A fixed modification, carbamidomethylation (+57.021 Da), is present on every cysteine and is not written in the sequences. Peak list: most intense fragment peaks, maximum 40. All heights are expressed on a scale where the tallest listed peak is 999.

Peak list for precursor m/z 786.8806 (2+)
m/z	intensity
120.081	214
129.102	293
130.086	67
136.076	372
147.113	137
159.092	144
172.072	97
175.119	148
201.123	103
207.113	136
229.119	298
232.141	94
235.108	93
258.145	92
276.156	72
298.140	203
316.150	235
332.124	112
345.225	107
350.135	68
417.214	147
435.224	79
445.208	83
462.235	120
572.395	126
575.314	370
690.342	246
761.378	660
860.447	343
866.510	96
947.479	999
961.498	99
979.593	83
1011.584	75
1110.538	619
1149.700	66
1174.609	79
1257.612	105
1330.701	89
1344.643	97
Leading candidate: LDSFYSVADTEIGR [very high, 99%]
Calculated monoisotopic mass: 1571.7468 Da | Precursor error: -0.1 ppm | Intensity explained: 76% | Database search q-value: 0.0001 | Precursor neutral mass: 1571.747 Da
Marked peaks:
mz,ion
120.081,imm(F)
136.076,imm(Y)
175.119,y1
201.123,a2
207.113,SF-CO internal
229.119,b2
232.141,y2
235.108,SF internal
258.145,SVA internal
298.140,b3-H2O
316.150,b3
332.124,DSF-H2O internal
345.225,y3
350.135,DSF internal
445.208,b4-H2O
575.314,y5
690.342,y6
761.378,y7
860.447,y8
947.479,y9
1110.538,y10
1257.612,y11
1344.643,y12

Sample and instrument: Protein digestion was performed with trypsin. Acquisition: HCD on Orbitrap Exploris 480.